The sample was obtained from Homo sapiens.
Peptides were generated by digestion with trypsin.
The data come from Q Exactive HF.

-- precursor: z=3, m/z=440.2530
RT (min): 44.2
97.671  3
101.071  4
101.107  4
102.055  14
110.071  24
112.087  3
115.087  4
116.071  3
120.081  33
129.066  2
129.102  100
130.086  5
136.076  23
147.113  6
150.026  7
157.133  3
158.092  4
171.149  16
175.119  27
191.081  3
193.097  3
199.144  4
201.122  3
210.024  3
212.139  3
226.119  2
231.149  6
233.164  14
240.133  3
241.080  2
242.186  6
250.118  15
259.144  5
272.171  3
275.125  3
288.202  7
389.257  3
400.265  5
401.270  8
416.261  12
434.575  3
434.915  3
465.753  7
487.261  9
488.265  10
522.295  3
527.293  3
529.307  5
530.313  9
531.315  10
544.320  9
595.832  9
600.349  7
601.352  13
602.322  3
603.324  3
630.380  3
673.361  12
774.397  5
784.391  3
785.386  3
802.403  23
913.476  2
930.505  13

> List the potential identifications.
{"KFLKEEQQLR": "confident, 99%"}

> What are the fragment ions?
imm F at 120.08; y1 at 175.12; y6 at 802.40; imm E at 102.06; y7 at 930.51; y5 at 673.36; y3 at 416.26; y9²⁺ at 595.83; y4 at 544.32; y7²⁺ at 465.75; y2 at 288.20; b2-NH3 at 259.14; imm Q at 101.07; a1 at 101.11; y1-NH3 at 158.09; y8²⁺ at 522.30; y6-NH3 at 785.39; parent-NH3³⁺ at 434.58; imm R-NH3 at 112.09; b3 at 389.26; y6-H2O at 784.39; y4-NH3 at 527.29; y7-NH3 at 913.48

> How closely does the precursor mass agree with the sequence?
Since the calculated m/z is 440.2541, the error works out to -2.5 ppm.